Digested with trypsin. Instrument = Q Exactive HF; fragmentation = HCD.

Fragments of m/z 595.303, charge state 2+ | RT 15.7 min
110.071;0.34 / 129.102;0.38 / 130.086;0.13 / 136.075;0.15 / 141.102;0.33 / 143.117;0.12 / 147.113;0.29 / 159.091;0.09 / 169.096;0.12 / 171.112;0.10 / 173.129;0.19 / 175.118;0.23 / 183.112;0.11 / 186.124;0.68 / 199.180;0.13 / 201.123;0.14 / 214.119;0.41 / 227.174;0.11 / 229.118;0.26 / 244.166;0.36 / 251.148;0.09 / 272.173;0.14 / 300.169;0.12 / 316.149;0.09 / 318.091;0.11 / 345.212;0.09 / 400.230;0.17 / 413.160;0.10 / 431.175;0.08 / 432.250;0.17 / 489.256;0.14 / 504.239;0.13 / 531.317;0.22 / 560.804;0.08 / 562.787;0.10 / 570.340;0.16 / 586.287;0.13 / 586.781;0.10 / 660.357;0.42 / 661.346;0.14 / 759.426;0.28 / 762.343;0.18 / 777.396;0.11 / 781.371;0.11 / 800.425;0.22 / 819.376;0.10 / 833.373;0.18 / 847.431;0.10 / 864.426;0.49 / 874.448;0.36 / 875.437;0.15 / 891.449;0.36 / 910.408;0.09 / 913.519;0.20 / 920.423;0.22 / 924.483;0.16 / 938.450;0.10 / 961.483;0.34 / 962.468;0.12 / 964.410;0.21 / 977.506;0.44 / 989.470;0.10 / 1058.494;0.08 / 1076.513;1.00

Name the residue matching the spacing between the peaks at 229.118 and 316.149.
A difference of 87.031 is observed; it matches serine (S), residue mass 87.032.

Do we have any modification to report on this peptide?
Yes, as follows: deamidation on N2.

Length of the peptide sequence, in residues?
Length: 11 residues.

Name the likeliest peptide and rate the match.
1. LN(+0.98)SDVEVSTPK 99%

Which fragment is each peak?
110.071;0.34 ? / 129.102;0.38 y1-H2O / 130.086;0.13 y1-NH3 / 136.075;0.15 ? / 141.102;0.33 ? / 143.117;0.12 ? / 147.113;0.29 y1 / 159.091;0.09 ? / 169.096;0.12 ? / 171.112;0.10 ? / 173.129;0.19 ? / 175.118;0.23 ? / 183.112;0.11 ? / 186.124;0.68 ? / 199.180;0.13 ? / 201.123;0.14 a2 / 214.119;0.41 ? / 227.174;0.11 ? / 229.118;0.26 b2 / 244.166;0.36 y2 / 251.148;0.09 ? / 272.173;0.14 ? / 300.169;0.12 ? / 316.149;0.09 b3 / 318.091;0.11 int(N(+0.98)SD) / 345.212;0.09 y3 / 400.230;0.17 ? / 413.160;0.10 b4-H2O / 431.175;0.08 b4 / 432.250;0.17 y4 / 489.256;0.14 ? / 504.239;0.13 ? / 531.317;0.22 y5 / 560.804;0.08 ? / 562.787;0.10 ? / 570.340;0.16 ? / 586.287;0.13 p-H2O++ / 586.781;0.10 p-NH3++ / 660.357;0.42 y6 / 661.346;0.14 ? / 759.426;0.28 y7 / 762.343;0.18 ? / 777.396;0.11 ? / 781.371;0.11 ? / 800.425;0.22 ? / 819.376;0.10 ? / 833.373;0.18 ? / 847.431;0.10 ? / 864.426;0.49 ? / 874.448;0.36 y8 / 875.437;0.15 ? / 891.449;0.36 ? / 910.408;0.09 ? / 913.519;0.20 ? / 920.423;0.22 ? / 924.483;0.16 ? / 938.450;0.10 ? / 961.483;0.34 y9 / 962.468;0.12 ? / 964.410;0.21 ? / 977.506;0.44 ? / 989.470;0.10 ? / 1058.494;0.08 y10-H2O / 1076.513;1.00 y10

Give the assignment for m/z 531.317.
Assignment for m/z 531.317: y5, i.e. the last 5 residues (VSTPK), charge 1+.

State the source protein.
Neuroblast differentiation-associated protein AHNAK-like (A0A8D3CKB0), residues 271 to 281 (other genes whose proteins hold it: 7).

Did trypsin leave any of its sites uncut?
There are none.

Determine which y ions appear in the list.
y1, y2, y3, y4, y5, y6, y7, y8, y9 and y10.